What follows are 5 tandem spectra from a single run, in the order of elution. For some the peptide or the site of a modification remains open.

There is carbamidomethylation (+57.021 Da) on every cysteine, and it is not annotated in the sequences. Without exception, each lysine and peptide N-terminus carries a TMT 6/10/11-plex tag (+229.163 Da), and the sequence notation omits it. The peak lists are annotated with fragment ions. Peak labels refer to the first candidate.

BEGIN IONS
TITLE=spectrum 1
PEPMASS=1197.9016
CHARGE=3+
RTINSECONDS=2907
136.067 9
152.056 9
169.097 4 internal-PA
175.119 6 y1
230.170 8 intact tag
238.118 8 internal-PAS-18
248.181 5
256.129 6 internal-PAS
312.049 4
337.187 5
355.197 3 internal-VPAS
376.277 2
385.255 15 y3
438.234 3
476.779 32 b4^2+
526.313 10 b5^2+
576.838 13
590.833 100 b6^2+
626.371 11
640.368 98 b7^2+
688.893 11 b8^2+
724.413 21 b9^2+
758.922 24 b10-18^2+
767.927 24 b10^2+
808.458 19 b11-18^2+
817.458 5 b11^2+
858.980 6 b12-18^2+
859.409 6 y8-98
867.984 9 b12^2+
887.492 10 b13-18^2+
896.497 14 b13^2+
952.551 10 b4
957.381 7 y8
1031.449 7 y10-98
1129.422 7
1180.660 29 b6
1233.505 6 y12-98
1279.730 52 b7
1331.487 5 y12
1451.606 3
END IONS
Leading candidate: KYSDVEVPASVTGYSFASDGDSGTCS[Phospho]PLR as its M+1 isotope
Chance of being right: 0.80
Also possible: KYSDVEVPASVTGYSFASDGDS[Phospho]GTCSPLR as its M+1 isotope 0.10
The peaks do not settle the modification site.
Precursor neutral mass: 3590.683 Da (M+1 peak)

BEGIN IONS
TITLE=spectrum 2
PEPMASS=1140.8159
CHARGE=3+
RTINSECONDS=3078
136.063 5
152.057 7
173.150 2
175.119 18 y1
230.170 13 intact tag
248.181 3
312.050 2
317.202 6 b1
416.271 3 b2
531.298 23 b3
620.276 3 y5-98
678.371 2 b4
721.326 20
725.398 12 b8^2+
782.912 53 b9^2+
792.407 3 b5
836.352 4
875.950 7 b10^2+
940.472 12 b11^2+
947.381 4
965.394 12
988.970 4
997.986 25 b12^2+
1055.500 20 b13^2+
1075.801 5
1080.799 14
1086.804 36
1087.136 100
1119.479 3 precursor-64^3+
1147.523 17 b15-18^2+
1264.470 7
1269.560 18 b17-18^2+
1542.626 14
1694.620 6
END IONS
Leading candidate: SVDFNNWKDWEDDSDEDM[Oxidation]S[Phospho]NFDR
Chance of being right: 0.65
Also possible: SVDFNNWKDWEDDS[Phospho]DEDM[Oxidation]SNFDR 0.35
The peaks do not settle the modification site.
Precursor neutral mass: 3419.426 Da

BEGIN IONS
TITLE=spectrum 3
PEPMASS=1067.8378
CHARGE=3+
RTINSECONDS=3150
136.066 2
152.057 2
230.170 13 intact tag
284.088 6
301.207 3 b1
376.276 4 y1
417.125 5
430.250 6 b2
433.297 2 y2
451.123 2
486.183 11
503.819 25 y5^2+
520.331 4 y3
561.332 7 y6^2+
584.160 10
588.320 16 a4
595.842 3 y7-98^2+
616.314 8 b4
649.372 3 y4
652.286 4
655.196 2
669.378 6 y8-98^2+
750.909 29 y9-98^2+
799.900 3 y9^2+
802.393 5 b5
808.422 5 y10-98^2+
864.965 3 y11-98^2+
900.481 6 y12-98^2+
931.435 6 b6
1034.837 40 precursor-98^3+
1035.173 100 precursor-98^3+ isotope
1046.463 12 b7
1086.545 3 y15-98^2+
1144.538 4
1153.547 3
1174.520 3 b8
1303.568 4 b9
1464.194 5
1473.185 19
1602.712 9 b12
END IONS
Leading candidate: AEGEWEDQEALDYFS[Phospho]DKESGK as its M+1 isotope
Chance of being right: 0.99
Mods: phosphorylation on S15 | Matched intensity: 81% | Precursor neutral mass: 3200.492 Da (M+1 peak) | Stretches of unproven order: G3-E4, A10-D12, Y13-S15

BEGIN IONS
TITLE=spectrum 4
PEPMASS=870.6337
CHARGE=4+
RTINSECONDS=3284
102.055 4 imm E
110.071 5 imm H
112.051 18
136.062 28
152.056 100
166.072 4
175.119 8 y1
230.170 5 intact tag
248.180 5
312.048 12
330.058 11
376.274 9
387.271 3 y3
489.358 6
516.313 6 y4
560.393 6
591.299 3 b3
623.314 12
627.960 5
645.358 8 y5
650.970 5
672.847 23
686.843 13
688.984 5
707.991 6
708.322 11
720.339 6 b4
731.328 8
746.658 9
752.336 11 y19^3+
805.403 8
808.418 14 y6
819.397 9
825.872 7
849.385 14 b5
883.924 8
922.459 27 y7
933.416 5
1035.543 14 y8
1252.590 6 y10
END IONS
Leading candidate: MTEEEVEM[Oxidation]LVAGHEDS[Phospho]NGCINYEELVR as its M+1 isotope
Chance of being right: 0.55
Also possible: MTEEEVEM[Oxidation]LVAGHEDS[Phospho]N[Deamidated]GCINYEELVR 0.35
Deamidation and a 13C precursor both add about 1 Da.
Precursor neutral mass: 3478.506 Da (M+1 peak)

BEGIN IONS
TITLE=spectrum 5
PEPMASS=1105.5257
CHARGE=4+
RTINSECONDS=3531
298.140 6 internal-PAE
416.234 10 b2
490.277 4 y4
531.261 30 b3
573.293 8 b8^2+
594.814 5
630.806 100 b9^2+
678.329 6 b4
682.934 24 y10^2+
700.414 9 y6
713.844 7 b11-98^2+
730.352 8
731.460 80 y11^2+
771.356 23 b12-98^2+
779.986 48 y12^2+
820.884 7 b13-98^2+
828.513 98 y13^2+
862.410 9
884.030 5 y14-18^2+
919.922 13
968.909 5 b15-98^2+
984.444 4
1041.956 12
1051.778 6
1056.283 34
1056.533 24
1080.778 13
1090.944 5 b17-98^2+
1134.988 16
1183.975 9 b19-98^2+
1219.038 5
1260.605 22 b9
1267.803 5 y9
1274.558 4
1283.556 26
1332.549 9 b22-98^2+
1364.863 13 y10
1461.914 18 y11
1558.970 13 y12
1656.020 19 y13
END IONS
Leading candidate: ADDFPVRDDPS[Phospho]DVT[Phospho]DEDEGPAEPPPPPKLPLPAFR as its M+2 isotope
Chance of being right: 0.99
Mods: phosphorylation on S11 and phosphorylation on T14 | Matched intensity: 76% | Precursor neutral mass: 4418.074 Da (M+2 peak) | Stretches of unproven order: A1-D2, P5-D8, P10-E22, P27-L29, P30-L31, P32-R35

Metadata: The sample comes from Homo sapiens. H1155 cells treated 3 h with 1 µM drug or DMSO; TMT 6-plex labelling, basic pH reversed-phase fractionation into 12 fractions, IMAC phosphopeptide enrichment; nano C18 LC, 120 min gradient, Q Exactive Plus data-dependent MS/MS. The sample: strain: NCI-H1155; material: cells; health: lung cancer cell line; dose: 1 µM; time: 3 h; extract: IMAC phosphopeptide enrichment; tmt channels: DMSO vehicle, foretinib, cabozantinib (duplicates each). Proteins were subjected to digestion with trypsin.